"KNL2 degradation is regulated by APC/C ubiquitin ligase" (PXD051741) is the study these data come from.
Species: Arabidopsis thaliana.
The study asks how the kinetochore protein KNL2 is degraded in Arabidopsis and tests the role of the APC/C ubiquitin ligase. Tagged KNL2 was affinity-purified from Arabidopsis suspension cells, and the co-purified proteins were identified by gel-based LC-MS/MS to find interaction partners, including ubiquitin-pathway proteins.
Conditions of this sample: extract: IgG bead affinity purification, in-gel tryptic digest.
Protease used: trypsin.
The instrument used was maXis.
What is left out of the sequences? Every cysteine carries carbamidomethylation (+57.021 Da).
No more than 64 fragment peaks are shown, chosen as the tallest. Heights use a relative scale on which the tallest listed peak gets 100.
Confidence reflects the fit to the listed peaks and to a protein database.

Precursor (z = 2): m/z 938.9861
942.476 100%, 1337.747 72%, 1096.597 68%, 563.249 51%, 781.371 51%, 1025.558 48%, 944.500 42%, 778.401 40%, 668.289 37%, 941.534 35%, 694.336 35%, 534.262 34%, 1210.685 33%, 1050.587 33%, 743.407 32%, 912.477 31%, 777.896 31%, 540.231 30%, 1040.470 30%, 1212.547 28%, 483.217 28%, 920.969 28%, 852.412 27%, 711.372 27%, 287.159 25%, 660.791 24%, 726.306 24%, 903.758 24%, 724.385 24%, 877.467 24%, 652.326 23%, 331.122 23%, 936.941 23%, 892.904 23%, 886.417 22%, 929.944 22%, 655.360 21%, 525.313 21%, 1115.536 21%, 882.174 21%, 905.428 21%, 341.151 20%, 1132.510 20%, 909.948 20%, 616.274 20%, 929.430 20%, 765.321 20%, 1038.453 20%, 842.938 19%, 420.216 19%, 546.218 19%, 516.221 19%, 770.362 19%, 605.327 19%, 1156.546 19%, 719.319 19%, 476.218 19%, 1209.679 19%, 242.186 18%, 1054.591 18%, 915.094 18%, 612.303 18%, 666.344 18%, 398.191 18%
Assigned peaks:
540.231: y5
668.289: y6 +Q
781.371: y7 +L
852.412: y8 +A
912.477: b8
1025.558: b9 +L
1096.597: b10 +A
1209.679: b11 +L
1337.747: b12 +Q
842.938: b15 2+ +SM[+15.9949]L
777.896: b14-NH3 2+
476.218: LQSM[+15.9949] internal
483.217: PEQQ internal
778.401: b14-NH3 2+ 13C
Top candidate: STLKPEQQLALQSM[+15.9949]LSS
Assignment confidence: 75%
Neutral mass: 1875.958 Da